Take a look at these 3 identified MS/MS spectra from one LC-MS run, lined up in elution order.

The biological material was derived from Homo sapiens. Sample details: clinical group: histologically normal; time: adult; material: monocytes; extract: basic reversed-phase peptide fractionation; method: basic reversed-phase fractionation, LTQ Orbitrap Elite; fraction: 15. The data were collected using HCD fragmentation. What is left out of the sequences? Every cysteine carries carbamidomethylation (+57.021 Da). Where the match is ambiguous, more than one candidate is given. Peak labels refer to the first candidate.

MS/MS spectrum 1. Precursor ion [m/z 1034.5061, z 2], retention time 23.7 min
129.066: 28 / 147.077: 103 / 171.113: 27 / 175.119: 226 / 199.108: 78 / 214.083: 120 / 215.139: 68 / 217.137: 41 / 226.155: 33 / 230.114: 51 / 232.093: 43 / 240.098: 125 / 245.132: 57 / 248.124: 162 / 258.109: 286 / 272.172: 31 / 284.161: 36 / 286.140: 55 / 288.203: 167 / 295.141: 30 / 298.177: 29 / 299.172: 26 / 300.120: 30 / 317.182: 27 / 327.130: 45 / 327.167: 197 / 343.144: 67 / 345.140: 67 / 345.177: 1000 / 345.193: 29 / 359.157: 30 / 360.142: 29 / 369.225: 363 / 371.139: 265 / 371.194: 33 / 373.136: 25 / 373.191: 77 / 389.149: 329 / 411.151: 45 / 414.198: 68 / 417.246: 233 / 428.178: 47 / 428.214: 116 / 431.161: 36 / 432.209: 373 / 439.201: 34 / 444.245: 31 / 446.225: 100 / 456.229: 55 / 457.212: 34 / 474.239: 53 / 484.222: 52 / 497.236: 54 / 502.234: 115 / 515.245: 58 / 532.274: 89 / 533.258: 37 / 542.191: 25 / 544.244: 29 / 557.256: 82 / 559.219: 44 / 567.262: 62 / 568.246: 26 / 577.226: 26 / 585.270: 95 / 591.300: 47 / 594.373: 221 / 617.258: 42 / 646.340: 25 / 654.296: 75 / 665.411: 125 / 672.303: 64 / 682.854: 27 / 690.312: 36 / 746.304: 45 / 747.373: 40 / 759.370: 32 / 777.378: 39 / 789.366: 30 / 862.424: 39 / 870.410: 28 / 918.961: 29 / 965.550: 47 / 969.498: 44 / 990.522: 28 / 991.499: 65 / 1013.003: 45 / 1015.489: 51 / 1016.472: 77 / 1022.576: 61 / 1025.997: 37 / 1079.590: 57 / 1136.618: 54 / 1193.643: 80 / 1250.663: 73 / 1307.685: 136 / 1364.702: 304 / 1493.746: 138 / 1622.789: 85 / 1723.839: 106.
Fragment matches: 175.12: y1 +R; 272.17: y2 +P; 369.23: y3 +P; 594.37: y5 +PK; 665.41: y6 +A; 965.55: y10; 1022.58: y11 +G; 1079.59: y12 +G; 1136.62: y13 +G; 1193.64: y14 +G; 1250.66: y15 +G; 1307.69: y16 +G; 1364.70: y17 +G; 682.85: y17^2; 1493.75: y18 +E; 747.37: y18^2; 1622.79: y19 +E; 1723.84: y20 +T; 862.42: y20^2; 918.96: y21^2 +L; 969.50: y22^2 +T; 232.09: b2 +(carb)-ST; 345.18: b3 +L; 446.23: b4 +T; 214.08: b2-H2O; 327.17: b3-H2O; 428.21: b4-H2O; 557.26: b5-H2O; 317.18: a3; 1026.00: parent-NH3^2; 171.11: VA internal; 215.14: TL internal; 226.16: PK internal; 360.14: TEE internal; 373.14: EEGG internal
First choice: (carb)-STLTEEGGGGGGGGGSVAPKPPR (confidence 99%)
Precursor mass error: -0.2 ppm | Bonds covered: 18 of 22 | From protein: Zinc finger protein 384 (ZNF384, Q8TF68) | Precursor neutral mass: 2066.998 Da

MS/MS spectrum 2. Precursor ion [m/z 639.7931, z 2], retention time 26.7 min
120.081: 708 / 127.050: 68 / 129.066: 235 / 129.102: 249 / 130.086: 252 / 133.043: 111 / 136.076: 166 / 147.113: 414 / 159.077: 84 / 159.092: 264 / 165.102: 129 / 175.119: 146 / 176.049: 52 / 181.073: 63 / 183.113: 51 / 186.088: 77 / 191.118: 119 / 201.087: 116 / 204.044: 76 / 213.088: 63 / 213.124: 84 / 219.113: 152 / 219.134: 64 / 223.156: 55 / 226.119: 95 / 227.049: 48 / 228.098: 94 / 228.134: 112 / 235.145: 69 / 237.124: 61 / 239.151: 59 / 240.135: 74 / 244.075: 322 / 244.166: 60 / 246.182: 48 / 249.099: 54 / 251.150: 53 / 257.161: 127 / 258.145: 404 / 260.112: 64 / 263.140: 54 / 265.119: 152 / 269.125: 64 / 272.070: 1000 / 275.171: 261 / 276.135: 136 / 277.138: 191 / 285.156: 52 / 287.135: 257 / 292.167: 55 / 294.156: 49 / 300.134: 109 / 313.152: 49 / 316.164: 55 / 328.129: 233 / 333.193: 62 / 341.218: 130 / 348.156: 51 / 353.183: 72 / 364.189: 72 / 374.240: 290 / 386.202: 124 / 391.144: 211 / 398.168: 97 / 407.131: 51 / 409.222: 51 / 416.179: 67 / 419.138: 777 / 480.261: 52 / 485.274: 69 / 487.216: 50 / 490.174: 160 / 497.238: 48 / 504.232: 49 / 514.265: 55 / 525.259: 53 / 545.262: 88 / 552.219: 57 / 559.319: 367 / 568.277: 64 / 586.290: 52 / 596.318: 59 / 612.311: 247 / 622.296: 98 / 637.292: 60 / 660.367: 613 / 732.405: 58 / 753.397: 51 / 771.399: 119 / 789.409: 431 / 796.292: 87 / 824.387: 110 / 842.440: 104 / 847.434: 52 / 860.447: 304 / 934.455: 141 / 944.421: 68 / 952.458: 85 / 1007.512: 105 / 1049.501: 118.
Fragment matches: 147.11: y1 +K; 275.17: y2 +Q; 374.24: y3 +V; 559.32: y5 +GQ; 660.37: y6 +T; 789.41: y7 +E; 860.45: y8 +A; 1007.51: y9 +F; 272.07: b2 +(pyro)-QC; 419.14: b3 +F; 490.17: b4 +A; 129.10: y1-H2O; 130.09: y1-NH3; 257.16: y2-H2O; 258.15: y2-NH3; 485.27: y4-NH3; 771.40: y7-H2O; 386.20: y7-H2O^2; 842.44: y8-H2O; 244.08: a2; 391.14: a3; 159.08: TG internal; 186.09: GQ internal; 191.12: FA-CO internal; 201.09: AE internal; 219.11: FA internal; 228.13: QV internal; 269.13: TGQ-H2O internal; 285.16: GQV internal; 287.14: TGQ internal; 348.16: FAE internal; 416.18: ETGQ internal; 120.08: F immonium; 133.04: C(cam) immonium
First choice: (pyro)-QCFAETGQVQK (confidence 99%)
Precursor mass error: +0.5 ppm | Bonds covered: 8 of 10 | From protein: Clathrin heavy chain 1 (CLTC, Q00610) | Precursor neutral mass: 1277.572 Da

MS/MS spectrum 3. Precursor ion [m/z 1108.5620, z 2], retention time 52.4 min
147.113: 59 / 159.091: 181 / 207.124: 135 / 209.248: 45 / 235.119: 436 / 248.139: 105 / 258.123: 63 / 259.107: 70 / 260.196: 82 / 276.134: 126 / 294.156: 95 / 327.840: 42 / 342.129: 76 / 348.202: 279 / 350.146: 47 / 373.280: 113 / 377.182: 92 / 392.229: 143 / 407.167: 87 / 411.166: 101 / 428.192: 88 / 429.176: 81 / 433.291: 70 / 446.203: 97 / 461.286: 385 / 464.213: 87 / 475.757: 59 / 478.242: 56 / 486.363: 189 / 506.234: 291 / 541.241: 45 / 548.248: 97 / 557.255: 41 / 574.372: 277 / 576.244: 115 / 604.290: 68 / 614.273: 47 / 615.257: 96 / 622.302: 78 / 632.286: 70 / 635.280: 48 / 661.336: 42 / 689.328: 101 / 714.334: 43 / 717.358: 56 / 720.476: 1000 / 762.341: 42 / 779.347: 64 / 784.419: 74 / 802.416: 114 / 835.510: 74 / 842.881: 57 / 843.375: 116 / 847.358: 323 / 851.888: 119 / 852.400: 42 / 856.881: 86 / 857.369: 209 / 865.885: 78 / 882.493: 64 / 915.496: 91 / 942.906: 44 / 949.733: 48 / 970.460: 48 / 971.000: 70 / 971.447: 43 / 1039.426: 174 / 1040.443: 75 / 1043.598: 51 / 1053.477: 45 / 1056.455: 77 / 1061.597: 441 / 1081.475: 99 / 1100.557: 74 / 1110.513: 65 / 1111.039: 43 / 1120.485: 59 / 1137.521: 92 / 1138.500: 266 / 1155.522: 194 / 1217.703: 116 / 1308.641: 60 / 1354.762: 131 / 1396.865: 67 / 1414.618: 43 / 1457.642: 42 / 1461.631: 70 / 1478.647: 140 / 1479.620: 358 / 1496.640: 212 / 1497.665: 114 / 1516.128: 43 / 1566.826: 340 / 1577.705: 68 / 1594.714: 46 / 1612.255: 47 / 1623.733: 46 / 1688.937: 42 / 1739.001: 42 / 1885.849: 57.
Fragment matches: 147.11: y1 +K; 260.20: y2 +L; 373.28: y3 +L; 486.36: y4 +L; 720.48: y6 +PH; 835.51: y7 +D; 1061.60: y9 +PE; 1354.76: y12 +HGV; 1566.83: y14 +PD; 971.00: y17^2 +TSW; 276.13: b2 +QF; 377.18: b3 +T; 464.21: b4 +S; 1056.46: b9; 1155.52: b10 +V; 1496.64: b13 +PED; 865.89: b15^2 +PH; 1043.60: y9-H2O; 258.12: b2-H2O; 259.11: b2-NH3; 446.20: b4-H2O; 632.29: b5-H2O; 1039.43: b9-NH3; 1137.52: b10-H2O; 1138.50: b10-NH3; 1478.65: b13-H2O; 1479.62: b13-NH3; 856.88: b15-H2O^2; 857.37: b15-NH3^2; 970.46: b17-NH3^2; 248.14: a2; 207.12: PH-CO internal; 235.12: PH internal; 294.16: HGV internal; 342.13: PED internal; 348.20: PHL internal; 350.15: PDH internal; 407.17: PDHG internal; 461.29: PHLL internal; 506.23: PDHGV internal; 574.37: PHLLL internal; 576.24: PEDPH internal; 689.33: PEDPHL internal; 159.09: W immonium
First choice: QFTSWPDHGVPEDPHLLLK (confidence 99%)
Precursor mass error: +1.5 ppm | Bonds covered: 13 of 18 | From protein: Receptor-type tyrosine-protein phosphatase C (PTPRC, P08575) | Precursor neutral mass: 2215.109 Da